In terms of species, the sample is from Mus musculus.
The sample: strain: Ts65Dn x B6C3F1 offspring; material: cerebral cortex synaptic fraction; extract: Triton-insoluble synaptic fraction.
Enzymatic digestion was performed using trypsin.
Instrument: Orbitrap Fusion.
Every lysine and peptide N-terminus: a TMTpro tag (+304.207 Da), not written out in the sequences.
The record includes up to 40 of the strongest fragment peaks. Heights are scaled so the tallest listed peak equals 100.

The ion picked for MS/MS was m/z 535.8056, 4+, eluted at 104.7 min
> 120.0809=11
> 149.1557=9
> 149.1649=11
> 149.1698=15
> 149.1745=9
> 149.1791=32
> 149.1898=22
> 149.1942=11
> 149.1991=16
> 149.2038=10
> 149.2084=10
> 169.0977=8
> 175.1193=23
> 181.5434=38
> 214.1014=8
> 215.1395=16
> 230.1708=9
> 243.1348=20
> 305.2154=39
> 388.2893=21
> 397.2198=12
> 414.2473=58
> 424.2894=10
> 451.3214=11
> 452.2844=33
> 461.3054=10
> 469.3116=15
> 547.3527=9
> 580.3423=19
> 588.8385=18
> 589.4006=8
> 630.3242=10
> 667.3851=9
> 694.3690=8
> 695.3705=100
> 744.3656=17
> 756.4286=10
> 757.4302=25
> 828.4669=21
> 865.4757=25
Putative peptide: FQDLGVKNSEPAAR
Confidence in the match: 0.99
Not ruled out: none found
PTMs: only the fixed ones | Calculated mass: 2139.1933 Da | Precursor mass error: -0.0 ppm | Matched intensity: 52% | Backbone bonds with an ion: 9 of 13 | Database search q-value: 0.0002 | Protein match: Septin-9 (Septin9, Q80UG5) | Residues: 63-76 | Protein's organism: Mus musculus | Order not shown by the fragments: L4-G5, S9-E10, P11-A13
Assignments: 175.1193 y1, 414.2473 y4, 630.3242 y6, 744.3656 y7, 588.8385 y8^2, 452.2844 b1, 580.3423 b2, 695.3705 b3, 865.4757 b5, 397.2198 y4-NH3, 424.2894 a1, 169.0977 internal PA, 547.3527 internal KN, 589.4006 internal GVK, 120.0809 imm(F), 305.2154 whole tag